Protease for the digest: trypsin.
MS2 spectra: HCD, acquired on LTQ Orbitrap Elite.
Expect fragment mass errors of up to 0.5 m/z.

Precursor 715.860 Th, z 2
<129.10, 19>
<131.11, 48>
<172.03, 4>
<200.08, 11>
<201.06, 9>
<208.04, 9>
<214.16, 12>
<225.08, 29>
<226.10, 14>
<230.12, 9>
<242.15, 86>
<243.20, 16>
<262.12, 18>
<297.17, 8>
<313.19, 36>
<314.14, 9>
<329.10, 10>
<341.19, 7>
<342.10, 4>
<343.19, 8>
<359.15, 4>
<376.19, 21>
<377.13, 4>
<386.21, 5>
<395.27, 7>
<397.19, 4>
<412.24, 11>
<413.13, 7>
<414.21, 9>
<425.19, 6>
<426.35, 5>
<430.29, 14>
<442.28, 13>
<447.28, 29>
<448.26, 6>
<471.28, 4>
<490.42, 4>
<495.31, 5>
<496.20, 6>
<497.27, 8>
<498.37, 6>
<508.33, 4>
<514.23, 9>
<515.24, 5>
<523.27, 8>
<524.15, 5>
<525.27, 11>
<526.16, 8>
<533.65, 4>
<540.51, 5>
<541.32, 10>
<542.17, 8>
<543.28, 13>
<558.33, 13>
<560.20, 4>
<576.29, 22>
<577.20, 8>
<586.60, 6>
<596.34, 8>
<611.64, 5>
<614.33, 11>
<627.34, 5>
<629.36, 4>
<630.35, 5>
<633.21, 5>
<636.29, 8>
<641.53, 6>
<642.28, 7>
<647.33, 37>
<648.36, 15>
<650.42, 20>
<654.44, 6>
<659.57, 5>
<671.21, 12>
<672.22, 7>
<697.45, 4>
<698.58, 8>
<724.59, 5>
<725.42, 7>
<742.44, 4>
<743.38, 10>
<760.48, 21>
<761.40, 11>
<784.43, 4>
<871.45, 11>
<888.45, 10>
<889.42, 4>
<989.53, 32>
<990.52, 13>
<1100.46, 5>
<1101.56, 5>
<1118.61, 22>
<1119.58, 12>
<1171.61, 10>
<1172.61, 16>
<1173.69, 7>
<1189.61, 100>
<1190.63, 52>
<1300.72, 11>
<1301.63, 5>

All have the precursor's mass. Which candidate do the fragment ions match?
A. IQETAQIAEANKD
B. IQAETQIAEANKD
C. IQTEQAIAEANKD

B - IQAETQIAEANKD. Counting the matched b and y ions gives 13 for A, 19 for B and 12 for C.

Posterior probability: 0.99
Peak labels:
| m/z | ion |
|---|---|
| 262.12 | y2 |
| 376.19 | y3 |
| 447.28 | y4 |
| 576.29 | y5 |
| 647.33 | y6 |
| 760.48 | y7 |
| 888.45 | y8 |
| 989.53 | y9 |
| 495.31 | y9 2+ |
| 1118.61 | y10 |
| 1189.61 | y11 |
| 242.15 | b2 |
| 313.19 | b3 |
| 442.28 | b4 |
| 543.28 | b5 |
| 784.43 | b7 |
| 359.15 | y3-NH3 |
| 430.29 | y4-NH3 |
| 558.33 | y5-H2O |
| 629.36 | y6-H2O |
| 630.35 | y6-NH3 |
| 742.44 | y7-H2O |
| 743.38 | y7-NH3 |
| 871.45 | y8-NH3 |
| 1100.46 | y10-H2O |
| 1101.56 | y10-NH3 |
| 1171.61 | y11-H2O |
| 1172.61 | y11-NH3 |
| 225.08 | b2-NH3 |
| 425.19 | b4-NH3 |
| 525.27 | b5-H2O |
| 654.44 | b6-NH3 |
| 214.16 | a2 |
| 414.21 | a4 |
| 377.13 | y3 13C |
| 448.26 | y4 13C |
| 577.20 | y5 13C |
| 648.36 | y6 13C |
| 761.40 | y7 13C |
| 889.42 | y8 13C |
| 990.52 | y9 13C |
| 1119.58 | y10 13C |
| 1173.69 | y11-NH3 13C |
| 1190.63 | y11 13C |